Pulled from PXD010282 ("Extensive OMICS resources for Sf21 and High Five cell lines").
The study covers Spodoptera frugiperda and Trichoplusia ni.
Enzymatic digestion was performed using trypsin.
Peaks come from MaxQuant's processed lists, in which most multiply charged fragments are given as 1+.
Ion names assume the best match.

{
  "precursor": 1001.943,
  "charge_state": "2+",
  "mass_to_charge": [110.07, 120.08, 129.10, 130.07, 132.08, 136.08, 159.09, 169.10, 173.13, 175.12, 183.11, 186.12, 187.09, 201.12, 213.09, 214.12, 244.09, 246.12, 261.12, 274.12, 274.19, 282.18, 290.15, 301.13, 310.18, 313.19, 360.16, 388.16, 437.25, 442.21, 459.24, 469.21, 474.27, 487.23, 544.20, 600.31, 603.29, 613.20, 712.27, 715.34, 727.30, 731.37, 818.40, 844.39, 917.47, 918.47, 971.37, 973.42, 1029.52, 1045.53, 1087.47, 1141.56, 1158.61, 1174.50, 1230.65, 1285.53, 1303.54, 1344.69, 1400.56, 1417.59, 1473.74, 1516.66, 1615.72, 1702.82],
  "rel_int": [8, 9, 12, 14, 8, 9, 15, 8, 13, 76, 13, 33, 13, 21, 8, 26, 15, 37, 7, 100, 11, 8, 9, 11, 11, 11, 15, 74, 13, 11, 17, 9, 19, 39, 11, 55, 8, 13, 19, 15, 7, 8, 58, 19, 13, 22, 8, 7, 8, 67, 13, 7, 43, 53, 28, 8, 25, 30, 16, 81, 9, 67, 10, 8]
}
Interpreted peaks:
175.12 y1 +R
274.19 y2 +V
437.25 y3 +Y
600.31 y4 +Y
715.34 y5 +D
844.39 y6 +E
973.42 y7 +E
1087.47 y8 +N
1174.50 y9 +S
1303.54 y10 +E
1417.59 y11 +N
1516.66 y12 +V
1615.72 y13 +V
274.12 b2 +SW
388.16 b3 +N
487.23 b4 +V
1285.53 y10-H2O
1400.56 y11-NH3
469.21 b4-H2O
246.12 a2
360.16 a3
459.24 a4
186.12 internal-NV-CO
214.12 internal-NV
244.09 internal-NE
301.13 internal-WN
313.19 internal-NVV
136.08 immonium Y
159.09 immonium W
Possible identities:
1. SWNVVNESNEEDYYVR | very high
Calculated mass: 2001.8704 Da; Explained intensity: 61%; Bonds covered: 14 of 15; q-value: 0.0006; Taxon: Spodoptera frugiperda; Order not fixed by the main ion series: S1-W2